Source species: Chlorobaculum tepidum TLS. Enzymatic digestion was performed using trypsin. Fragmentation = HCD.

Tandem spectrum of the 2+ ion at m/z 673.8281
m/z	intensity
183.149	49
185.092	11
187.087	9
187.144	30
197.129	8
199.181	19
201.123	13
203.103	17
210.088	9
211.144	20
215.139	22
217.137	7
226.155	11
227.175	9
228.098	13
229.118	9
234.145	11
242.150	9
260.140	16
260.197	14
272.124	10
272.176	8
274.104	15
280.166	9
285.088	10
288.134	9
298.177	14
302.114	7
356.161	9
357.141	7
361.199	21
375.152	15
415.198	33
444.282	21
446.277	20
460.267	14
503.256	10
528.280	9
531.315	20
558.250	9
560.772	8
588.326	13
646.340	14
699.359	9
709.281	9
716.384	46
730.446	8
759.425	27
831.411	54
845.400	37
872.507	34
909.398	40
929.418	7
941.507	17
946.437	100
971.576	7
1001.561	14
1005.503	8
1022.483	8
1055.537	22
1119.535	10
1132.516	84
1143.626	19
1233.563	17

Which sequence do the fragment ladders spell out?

The uncharged mass of the precursor at m/z 673.8281 (2+) is 1345.642 Da.

Start at 19.018 (water plus a proton) and follow the y series from the C-terminus:
y2 361.199: +342.181 = a gap that could be R + W
y3 460.267: +99.068 = V
y4 588.326: +128.059 = Q
y5 716.384: +128.058 = Q
y6 831.411: +115.027 = D
y7 946.437: +115.026 = D
y8 1132.516: +186.079 = W
y9 1233.563: +101.047 = T
Intact peptide (MH+) less the final y ion: 113.09 = L/I

Partial sequence: LTWDDQQV<gap 342.181>. Any L could be I.

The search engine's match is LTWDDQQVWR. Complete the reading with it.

The gap of 342.181 is WR, calculated 342.180.
Calculated mass 1345.641 Da; observed 1345.642 Da.

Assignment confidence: 99%
Fragment matches: 187.144 a2, 197.129 b2-H2O, 215.139 b2, 361.199 y2, 460.267 y3, 558.250 y8-NH3 2+, 588.326 y4, 699.359 y5-NH3, 716.384 y5, 831.411 y6, 929.418 y7-NH3, 946.437 y7, 1132.516 y8, 1233.563 y9
Likely interfering peptide: TTGDVLLDSPLSK (2+), giving 203.103 b2, 234.145 y2, 375.152 b4, 444.282 y4, 531.315 y5, 646.340 y6, 759.425 y7, 872.507 y8, 971.576 y9, 1143.626 y11